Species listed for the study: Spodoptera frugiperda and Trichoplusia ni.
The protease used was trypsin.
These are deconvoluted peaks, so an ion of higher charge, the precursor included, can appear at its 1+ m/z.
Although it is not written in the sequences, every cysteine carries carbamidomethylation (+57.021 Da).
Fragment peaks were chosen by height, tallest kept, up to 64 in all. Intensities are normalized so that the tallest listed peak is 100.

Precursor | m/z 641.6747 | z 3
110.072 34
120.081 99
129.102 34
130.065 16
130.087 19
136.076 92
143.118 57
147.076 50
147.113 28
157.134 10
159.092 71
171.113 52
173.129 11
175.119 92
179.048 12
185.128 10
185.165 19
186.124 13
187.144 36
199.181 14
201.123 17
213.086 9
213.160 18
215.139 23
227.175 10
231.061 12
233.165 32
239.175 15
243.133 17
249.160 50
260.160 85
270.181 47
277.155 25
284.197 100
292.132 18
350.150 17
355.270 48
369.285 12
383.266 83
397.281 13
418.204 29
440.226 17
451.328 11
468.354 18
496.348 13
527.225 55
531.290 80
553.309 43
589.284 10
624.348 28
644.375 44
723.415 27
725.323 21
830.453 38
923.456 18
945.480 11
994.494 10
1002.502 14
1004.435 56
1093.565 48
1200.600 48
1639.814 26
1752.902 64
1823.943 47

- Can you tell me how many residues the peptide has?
  17 residues long.

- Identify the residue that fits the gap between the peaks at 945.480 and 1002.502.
  The residue mass of glycine (G) is 57.021, which matches the gap of 57.022.

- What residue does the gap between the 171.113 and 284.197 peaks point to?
  Gap 113.084: leucine or isoleucine (L/I), residue mass 113.084.

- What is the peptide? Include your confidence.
  1. VAIARPDPTGDWLLQDR	99%

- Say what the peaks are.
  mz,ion
143.118,a2
159.092,W immonium
171.113,b2
175.119,y1
284.197,b3
418.204,y3
440.226,internal ARPD
531.290,y4
644.375,y5
723.415,b7
830.453,y6
945.480,y7
1002.502,y8
1093.565,b11
1200.600,y10
1639.814,y14
1752.902,y15
1823.943,y16

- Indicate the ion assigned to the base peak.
  The peak at m/z 284.197 is the ion b3, which here means the first 3 residues (VAI), charge 1+.

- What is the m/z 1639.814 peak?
  The peak at m/z 1639.814 is assigned to y14, which represents the last 14 residues (ARPDPTGDWLLQDR), charge 1+.